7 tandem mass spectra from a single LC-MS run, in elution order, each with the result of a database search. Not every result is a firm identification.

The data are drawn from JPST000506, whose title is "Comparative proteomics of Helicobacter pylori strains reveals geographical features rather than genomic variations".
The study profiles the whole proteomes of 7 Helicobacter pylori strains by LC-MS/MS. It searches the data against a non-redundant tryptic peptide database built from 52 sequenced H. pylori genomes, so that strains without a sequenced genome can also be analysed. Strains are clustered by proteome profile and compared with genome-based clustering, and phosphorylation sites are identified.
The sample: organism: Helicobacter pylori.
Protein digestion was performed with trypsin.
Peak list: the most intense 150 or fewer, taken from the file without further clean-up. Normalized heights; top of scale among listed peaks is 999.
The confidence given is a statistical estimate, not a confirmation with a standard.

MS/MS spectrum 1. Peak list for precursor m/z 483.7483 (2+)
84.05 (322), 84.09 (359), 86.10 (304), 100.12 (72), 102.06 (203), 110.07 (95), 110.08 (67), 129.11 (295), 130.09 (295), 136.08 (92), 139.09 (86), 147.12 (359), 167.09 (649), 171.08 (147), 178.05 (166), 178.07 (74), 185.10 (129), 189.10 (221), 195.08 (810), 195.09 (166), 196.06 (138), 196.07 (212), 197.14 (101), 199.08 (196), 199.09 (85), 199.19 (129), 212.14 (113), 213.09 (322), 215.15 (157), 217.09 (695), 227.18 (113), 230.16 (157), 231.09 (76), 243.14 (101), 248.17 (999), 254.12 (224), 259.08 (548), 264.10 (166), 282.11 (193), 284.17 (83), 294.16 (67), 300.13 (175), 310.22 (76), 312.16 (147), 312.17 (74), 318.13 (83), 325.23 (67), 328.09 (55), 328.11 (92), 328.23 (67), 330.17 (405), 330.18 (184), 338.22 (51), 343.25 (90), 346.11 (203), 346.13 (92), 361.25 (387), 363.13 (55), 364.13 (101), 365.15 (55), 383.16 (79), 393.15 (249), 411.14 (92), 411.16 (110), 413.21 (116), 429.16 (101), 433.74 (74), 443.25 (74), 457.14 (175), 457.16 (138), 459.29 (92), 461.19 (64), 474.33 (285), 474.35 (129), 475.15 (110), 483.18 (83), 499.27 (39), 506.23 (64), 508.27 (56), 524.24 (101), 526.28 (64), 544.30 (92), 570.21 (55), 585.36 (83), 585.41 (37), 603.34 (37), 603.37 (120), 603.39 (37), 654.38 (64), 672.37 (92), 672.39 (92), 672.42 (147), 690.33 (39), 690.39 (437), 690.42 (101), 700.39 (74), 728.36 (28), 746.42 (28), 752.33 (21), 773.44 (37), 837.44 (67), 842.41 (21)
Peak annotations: 147.12: y1; 248.17: y2; 361.25: y3; 474.33: y4; 603.37: y5; 690.39: y6; 837.44: y7; 364.13: b3; 130.09: y1-NH3; 230.16: y2-H2O; 585.36: y5-H2O; 672.39: y6-H2O; 773.44: y7-CH4SO; 213.09: b2-CH4SO; 259.08: b2-H2O; 300.13: b3-CH4SO; 346.11: b3-H2O; 429.16: b4-CH4SO; 475.15: b4-H2O; 310.22: internal LLT-H2O; 312.16: internal SEL-H2O; 328.23: internal LLT; 330.17: internal SEL; 443.25: internal SELL
Call: EM(ox)SELLTK
Est. probability: 99%
PTMs: oxidation on M2; Chemical formula: C40H71N9O16S; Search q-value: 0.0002; Observed mass: 965.482 Da

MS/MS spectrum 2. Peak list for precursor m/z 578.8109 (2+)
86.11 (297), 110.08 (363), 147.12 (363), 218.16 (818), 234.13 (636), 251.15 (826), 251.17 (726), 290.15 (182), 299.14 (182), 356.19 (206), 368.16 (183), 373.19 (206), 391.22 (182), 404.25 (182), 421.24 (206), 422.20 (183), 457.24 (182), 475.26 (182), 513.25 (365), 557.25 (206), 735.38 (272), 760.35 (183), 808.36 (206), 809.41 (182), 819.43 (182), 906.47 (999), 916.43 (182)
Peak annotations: 218.16: y2; 819.43: y8; 906.47: y9; 251.15: b2; 299.14: b6++; 513.25: y10-H2O++; 290.15: b6-H2O++; 735.38: b8-H2O
Call: LHSTGTGVWAK
Est. probability: 90%
PTMs: none; Chemical formula: C52H81N15O15; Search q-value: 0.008; Observed mass: 1155.607 Da

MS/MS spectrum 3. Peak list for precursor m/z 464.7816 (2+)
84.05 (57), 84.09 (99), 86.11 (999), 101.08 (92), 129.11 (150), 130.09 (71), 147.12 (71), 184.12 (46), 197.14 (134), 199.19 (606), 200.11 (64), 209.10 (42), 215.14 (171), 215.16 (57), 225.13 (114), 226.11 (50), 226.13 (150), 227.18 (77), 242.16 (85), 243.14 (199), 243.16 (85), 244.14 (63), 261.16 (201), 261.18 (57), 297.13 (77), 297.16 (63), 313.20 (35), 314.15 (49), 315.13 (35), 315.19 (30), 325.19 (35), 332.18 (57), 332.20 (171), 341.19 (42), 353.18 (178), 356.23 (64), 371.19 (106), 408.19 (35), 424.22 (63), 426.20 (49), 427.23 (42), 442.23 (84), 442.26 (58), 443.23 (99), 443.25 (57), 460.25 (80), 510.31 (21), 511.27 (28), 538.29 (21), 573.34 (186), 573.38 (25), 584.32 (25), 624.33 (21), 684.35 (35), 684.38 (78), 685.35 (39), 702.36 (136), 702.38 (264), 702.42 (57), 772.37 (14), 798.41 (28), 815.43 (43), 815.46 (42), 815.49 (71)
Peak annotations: 261.16: y2; 332.18: y3; 460.25: y4; 573.34: y5; 702.38: y6; 815.46: y7; 227.18: b2; 356.23: b3; 244.14: y2-NH3; 443.23: y4-NH3; 684.38: y6-H2O; 685.35: y6-NH3; 798.41: y7-NH3; 199.19: a2; 314.15: internal QAN; 353.18: internal ELQ-H2O; 371.19: internal ELQ; 427.23: internal LQAN; 442.23: internal ELQA
Call: IIELQANK
Est. probability: 99%
PTMs: none; Chemical formula: C41H73N11O13; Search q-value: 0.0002; Protein: 3-hydroxyacyl-[acyl-carrier-protein] dehydratase FabZ (fabZ, O25928); Location: 33-40; Taxon: Helicobacter pylori; Observed mass: 927.549 Da

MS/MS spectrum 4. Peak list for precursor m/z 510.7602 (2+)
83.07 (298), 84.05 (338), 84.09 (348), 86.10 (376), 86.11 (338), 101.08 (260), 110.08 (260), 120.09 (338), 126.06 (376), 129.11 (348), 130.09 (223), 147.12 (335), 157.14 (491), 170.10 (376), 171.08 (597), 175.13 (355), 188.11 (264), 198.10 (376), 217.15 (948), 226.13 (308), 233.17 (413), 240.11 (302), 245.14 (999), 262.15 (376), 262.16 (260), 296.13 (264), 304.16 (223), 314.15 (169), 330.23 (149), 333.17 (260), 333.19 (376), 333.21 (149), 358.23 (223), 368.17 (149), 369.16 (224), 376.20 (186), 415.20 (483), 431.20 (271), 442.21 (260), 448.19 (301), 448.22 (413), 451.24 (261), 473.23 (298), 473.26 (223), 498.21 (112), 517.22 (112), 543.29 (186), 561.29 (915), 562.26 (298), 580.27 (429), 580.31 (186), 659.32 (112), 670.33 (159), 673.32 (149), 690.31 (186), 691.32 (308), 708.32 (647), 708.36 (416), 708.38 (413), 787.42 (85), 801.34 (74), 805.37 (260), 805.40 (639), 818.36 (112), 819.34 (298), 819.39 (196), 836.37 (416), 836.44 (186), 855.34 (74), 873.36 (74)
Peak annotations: 262.15: y2; 333.17: y3; 448.22: y4; 561.29: y5; 708.36: y6; 805.40: y7; 543.29: y5-H2O; 691.32: y6-NH3; 787.42: y7-H2O; 296.13: b3-NH3; 442.21: b4-H2O; 670.33: b6-H2O
Call: QSPFIDADK
Est. probability: 99%
PTMs: none; Chemical formula: C45H69N11O16; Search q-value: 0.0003; Observed mass: 1019.506 Da

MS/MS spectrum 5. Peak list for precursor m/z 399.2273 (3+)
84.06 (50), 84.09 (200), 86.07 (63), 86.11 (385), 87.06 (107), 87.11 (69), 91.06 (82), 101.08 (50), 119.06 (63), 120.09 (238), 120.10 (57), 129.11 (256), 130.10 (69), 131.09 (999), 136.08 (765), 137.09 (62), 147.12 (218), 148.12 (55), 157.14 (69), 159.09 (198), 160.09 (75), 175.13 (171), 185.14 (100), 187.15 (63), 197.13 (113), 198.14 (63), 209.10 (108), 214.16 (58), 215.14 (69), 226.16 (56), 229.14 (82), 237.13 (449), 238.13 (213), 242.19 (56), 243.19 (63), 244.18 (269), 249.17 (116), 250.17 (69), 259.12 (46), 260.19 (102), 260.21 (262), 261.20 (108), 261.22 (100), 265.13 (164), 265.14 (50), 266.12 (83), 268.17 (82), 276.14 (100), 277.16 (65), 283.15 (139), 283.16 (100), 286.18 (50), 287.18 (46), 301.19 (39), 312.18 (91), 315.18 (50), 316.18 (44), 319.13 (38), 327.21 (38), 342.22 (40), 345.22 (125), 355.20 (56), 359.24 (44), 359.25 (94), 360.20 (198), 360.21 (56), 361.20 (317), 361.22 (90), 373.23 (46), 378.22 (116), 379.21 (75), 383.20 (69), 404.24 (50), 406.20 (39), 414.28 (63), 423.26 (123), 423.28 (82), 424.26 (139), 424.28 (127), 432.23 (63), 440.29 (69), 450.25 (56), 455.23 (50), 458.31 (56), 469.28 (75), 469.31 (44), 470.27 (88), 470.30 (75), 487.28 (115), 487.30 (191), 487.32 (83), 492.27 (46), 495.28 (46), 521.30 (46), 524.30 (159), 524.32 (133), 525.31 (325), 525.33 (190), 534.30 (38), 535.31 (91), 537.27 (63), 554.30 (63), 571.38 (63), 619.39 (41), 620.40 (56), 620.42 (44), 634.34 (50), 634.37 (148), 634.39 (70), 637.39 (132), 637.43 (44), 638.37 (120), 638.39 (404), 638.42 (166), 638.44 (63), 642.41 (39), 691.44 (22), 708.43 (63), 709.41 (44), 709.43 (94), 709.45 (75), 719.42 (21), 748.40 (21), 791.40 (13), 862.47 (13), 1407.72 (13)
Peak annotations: 260.19: y2; 487.32: y5; 534.30: y9++; 432.23: b3; 470.30: y5-NH3; 265.13: b4-NH3++; 404.24: a3; 129.11: Imm-R
Call: QRFNYGLGLK
Est. probability: 90%
PTMs: none; Chemical formula: C55H86N16O14; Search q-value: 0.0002; Protein: Uncharacterized protein (C2R72_06310, A0A2T6VBC0); Location: 54-63; Taxon: Helicobacter pylori; Observed mass: 1194.660 Da

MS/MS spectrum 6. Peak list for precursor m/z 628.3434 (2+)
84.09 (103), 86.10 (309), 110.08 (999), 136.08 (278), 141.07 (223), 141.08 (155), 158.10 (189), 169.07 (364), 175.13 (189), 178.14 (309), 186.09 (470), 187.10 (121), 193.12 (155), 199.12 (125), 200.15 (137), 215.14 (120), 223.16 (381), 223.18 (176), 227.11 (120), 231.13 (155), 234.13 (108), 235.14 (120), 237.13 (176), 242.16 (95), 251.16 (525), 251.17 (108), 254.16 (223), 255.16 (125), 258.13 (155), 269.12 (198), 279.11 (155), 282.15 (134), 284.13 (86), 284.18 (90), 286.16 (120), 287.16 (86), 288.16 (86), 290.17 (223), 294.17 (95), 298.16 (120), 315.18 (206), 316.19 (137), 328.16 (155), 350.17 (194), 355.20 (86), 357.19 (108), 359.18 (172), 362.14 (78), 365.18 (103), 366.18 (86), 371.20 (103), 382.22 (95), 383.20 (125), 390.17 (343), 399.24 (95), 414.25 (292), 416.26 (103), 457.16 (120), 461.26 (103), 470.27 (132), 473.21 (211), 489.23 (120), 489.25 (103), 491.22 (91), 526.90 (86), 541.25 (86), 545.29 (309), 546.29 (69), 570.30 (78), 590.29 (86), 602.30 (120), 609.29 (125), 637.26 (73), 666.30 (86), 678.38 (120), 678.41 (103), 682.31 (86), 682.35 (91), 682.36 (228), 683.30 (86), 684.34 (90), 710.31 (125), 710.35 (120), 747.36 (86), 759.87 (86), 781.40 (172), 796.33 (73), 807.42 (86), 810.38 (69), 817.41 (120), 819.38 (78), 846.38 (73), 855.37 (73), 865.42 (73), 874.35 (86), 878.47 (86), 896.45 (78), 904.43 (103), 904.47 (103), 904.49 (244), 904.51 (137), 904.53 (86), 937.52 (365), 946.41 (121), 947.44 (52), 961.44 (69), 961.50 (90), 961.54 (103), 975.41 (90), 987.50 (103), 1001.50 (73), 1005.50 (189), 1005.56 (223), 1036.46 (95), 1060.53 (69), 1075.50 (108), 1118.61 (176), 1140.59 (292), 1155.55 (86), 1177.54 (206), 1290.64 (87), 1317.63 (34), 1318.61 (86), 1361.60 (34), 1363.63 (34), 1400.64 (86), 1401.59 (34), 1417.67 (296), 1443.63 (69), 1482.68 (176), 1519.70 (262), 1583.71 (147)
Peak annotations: 416.26: y3; 678.38: y5; 807.42: y6; 904.49: y7; 1005.56: y8; 1118.61: y9; 251.16: b2; 286.16: y2-NH3; 399.24: y3-NH3; 987.50: y8-H2O; 223.16: a2
Call: HLTPEYVIQR
Est. probability: 45%
Also possible: HITPEYVIQR (prob. 45%)
The sequence fits with Ile and with Leu.
Observed mass: 1254.672 Da

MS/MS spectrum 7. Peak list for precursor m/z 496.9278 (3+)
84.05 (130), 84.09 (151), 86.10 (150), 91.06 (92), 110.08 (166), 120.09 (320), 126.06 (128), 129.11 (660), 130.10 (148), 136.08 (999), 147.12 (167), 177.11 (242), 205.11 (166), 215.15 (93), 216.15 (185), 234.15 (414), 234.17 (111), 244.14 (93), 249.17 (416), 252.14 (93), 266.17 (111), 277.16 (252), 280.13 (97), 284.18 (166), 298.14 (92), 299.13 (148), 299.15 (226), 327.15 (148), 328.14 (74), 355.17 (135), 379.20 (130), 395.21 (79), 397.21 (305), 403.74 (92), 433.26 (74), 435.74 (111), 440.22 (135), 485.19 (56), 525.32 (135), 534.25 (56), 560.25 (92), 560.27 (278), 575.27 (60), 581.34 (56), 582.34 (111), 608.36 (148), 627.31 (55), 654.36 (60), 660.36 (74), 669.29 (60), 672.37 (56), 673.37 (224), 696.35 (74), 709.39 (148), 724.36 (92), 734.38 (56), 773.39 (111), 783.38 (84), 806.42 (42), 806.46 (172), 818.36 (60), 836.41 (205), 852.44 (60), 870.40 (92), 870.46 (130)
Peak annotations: 284.18: y2; 525.32: y5; 672.37: y6; 773.39: y7; 870.46: y8; 435.74: y8++; 266.17: y2-H2O; 608.36: y6-CH4SO; 806.46: y8-CH4SO; 852.44: y8-H2O; 298.14: b3-H2O; 355.17: b4-H2O
Call: ESVGFVPTM(ox)GALHK
Est. probability: 90%
PTMs: oxidation on M9; Chemical formula: C66H105N17O20S; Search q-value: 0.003; Protein: Pantothenate synthetase (panC, P56061); Location: 19-32; Taxon: Helicobacter pylori; Observed mass: 1487.762 Da